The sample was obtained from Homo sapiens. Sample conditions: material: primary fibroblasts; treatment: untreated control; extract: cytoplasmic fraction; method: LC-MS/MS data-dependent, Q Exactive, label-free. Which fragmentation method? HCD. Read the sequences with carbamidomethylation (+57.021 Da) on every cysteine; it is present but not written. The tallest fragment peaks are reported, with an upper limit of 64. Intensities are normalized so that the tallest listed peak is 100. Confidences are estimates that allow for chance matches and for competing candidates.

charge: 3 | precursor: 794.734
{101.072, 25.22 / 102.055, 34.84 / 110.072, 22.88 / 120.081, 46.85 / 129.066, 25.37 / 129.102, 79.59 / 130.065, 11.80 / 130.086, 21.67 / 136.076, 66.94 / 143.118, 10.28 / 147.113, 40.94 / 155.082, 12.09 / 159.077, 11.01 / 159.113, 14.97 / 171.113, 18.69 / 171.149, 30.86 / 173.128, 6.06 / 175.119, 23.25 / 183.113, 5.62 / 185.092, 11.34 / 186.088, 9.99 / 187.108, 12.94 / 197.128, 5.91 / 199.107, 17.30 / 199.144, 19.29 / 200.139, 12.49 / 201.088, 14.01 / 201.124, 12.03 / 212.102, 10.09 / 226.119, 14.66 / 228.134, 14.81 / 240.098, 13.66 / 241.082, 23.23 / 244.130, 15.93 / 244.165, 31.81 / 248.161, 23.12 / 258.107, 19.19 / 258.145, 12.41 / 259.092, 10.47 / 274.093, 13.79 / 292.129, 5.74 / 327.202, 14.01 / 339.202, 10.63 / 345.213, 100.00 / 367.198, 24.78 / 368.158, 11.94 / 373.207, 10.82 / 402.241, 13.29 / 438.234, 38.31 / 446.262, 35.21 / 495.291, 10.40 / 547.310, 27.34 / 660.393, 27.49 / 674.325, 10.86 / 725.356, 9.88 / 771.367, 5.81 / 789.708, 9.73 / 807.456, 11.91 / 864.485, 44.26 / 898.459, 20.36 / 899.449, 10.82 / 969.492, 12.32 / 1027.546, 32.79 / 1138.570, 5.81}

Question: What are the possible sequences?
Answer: VVDKAAEAGGAEEQYGFLTTPTK (prob. 99%)

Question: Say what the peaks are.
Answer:
| m/z | ion |
|---|---|
| 101.072 | immonium Q |
| 102.055 | immonium E |
| 120.081 | immonium F |
| 129.066 | int. AG |
| 129.102 | y1-H2O |
| 130.086 | y1-NH3 |
| 136.076 | immonium Y |
| 147.113 | y1 |
| 171.113 | int. TP-CO |
| 171.149 | a2 |
| 186.088 | int. AGG |
| 199.107 | int. TP |
| 199.144 | b2 |
| 200.139 | int. KA |
| 201.088 | int. AE |
| 240.098 | int. EQ-H2O |
| 241.082 | int. EE-H2O |
| 244.130 | int. DK |
| 248.161 | y2 |
| 258.107 | int. EQ |
| 259.092 | int. EE |
| 292.129 | int. QY |
| 327.202 | y3-H2O |
| 345.213 | y3 |
| 368.158 | int. YGF |
| 446.262 | y4 |
| 495.291 | b5-H2O |
| 547.310 | y5 |
| 660.393 | y6 |
| 771.367 | y14++ |
| 807.456 | y7 |
| 864.485 | y8 |
| 898.459 | b10 |
| 969.492 | b11 |
| 1027.546 | y9 |
| 1138.570 | y10-NH3 |

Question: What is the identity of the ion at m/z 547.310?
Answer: m/z 547.310 is due to y5, that is, the last 5 residues (TTPTK), charge 1+.

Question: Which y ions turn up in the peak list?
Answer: y1, y2, y3, y4, y5, y6, y7, y8, y9 and y14.